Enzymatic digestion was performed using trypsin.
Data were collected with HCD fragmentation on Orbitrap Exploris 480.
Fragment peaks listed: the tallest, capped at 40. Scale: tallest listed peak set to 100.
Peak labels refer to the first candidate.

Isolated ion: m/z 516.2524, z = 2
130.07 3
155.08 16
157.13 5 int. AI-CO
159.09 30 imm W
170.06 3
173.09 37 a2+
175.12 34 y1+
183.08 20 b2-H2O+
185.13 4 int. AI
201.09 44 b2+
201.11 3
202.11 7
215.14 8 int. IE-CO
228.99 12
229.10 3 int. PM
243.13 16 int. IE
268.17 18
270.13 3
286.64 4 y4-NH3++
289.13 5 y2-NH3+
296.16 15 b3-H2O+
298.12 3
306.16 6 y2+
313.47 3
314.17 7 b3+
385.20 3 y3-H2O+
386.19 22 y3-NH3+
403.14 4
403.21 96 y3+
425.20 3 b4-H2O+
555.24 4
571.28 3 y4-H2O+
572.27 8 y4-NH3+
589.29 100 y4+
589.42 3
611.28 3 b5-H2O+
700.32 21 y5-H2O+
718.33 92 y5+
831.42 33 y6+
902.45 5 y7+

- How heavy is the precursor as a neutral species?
  1030.490 Da, i.e. (m/z − 1.00728) × 2.

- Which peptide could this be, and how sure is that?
  EAIEWPMR
Confidence: secure